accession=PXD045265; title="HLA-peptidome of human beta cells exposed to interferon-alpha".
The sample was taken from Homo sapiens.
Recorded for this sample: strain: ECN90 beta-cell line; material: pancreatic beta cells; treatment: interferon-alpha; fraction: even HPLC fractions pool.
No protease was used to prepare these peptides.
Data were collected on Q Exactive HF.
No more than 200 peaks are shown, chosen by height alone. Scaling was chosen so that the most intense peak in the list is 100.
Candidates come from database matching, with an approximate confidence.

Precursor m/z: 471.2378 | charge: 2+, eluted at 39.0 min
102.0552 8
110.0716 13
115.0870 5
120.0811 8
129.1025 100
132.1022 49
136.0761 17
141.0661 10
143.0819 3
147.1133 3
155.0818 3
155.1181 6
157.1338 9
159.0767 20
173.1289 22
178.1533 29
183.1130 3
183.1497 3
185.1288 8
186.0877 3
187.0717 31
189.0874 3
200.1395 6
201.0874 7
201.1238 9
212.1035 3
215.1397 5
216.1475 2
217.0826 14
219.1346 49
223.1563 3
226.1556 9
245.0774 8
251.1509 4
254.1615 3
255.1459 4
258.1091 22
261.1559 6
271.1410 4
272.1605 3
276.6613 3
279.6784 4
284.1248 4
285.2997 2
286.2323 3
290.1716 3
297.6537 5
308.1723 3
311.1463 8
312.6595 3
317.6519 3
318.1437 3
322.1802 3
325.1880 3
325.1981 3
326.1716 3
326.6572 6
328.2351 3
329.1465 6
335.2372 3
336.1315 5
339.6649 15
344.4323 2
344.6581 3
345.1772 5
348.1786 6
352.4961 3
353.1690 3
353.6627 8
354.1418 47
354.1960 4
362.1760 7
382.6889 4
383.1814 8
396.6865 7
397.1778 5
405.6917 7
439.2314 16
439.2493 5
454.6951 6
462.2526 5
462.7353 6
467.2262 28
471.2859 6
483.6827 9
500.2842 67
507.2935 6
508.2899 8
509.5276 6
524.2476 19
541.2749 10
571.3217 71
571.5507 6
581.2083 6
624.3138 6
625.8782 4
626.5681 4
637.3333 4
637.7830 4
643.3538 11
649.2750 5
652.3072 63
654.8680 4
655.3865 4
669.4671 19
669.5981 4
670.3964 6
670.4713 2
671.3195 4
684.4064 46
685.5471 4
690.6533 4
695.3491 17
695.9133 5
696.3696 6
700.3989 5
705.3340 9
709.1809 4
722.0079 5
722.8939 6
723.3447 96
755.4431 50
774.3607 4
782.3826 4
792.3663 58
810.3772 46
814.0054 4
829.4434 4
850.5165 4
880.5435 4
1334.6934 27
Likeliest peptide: SEHLGQASI
Confidence in the match: 0.99
Chemical formula: C39H64N12O15
Explained intensity: 40%
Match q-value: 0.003
Source protein: Neurofibromin (NF1, P21359)
Taxon: Homo sapiens
Measured neutral mass: 940.461 Da
Assignments:
y1	132.10
y2	219.13
y3	290.17
b2	217.08
b3	354.14
b4	467.23
b5	524.25
b6	652.31
b6++	326.66
b7	723.34
b7++	362.18
b8	810.38
b8++	405.69
y2-H2O	201.12
y3-H2O	272.16
y7-H2O++	354.20
b3-H2O	336.13
b6-H2O++	317.65
b6-NH3++	318.14
b7-H2O	705.33
b7-H2O++	353.17
b7-NH3++	353.66
b8-H2O	792.37
b8-H2O++	396.69
b8-NH3++	397.18
a2	189.09
a4	439.23
a6	624.31
a7	695.35
a8	782.38
internal HLG	308.17
imm E	102.06
imm H	110.07